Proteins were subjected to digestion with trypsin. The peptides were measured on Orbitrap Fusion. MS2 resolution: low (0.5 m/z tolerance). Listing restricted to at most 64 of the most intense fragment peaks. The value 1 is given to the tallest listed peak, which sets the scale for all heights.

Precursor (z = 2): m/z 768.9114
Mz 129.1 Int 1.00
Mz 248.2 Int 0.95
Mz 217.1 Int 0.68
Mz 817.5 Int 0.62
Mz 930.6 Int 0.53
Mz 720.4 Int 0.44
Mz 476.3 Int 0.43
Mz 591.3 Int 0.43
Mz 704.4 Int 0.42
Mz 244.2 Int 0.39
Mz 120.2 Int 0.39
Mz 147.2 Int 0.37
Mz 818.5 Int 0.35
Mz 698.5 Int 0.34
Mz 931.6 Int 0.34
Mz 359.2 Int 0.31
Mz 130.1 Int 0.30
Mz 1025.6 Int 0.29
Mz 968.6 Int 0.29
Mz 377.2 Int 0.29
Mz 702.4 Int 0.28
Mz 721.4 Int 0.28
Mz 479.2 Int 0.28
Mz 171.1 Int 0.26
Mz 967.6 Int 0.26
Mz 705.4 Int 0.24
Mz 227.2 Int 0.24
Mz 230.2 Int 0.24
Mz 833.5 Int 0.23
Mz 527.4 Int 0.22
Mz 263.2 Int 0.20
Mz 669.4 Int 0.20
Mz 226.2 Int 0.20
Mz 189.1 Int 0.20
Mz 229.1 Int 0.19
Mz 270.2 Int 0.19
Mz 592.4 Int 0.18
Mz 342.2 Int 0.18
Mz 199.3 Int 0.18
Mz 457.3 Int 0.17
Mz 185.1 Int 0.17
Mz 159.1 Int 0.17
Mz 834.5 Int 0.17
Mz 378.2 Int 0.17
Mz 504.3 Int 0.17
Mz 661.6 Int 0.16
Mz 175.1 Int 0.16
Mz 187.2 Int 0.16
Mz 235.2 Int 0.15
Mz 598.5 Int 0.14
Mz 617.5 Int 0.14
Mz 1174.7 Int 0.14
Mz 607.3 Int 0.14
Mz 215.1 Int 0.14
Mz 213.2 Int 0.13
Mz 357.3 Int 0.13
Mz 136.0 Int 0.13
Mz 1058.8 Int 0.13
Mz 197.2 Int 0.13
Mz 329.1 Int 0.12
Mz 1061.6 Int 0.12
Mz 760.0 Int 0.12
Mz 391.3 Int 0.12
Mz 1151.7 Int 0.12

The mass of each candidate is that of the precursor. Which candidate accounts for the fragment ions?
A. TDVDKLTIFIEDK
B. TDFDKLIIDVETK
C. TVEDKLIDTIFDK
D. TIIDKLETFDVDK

The answer is B.

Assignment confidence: high, 99%
Peak assignments:
m/z 120.2: imm F
m/z 129.1: y1-H2O
m/z 147.2: y1
m/z 189.1: a2
m/z 217.1: b2
m/z 230.2: y2-H2O
m/z 248.2: y2
m/z 359.2: y3-H2O
m/z 377.2: y3
m/z 476.3: y4
m/z 479.2: b4
m/z 591.3: y5
m/z 592.4: y5 iso1
m/z 607.3: b5
m/z 702.4: b6-H2O
m/z 704.4: y6
m/z 705.4: y6 iso1
m/z 720.4: b6
m/z 760.0: precursor-H2O 2+
m/z 817.5: y7
m/z 818.5: y7 iso1
m/z 833.5: b7
m/z 930.6: y8
m/z 931.6: y8 iso1
m/z 1058.8: y9
m/z 1061.6: b9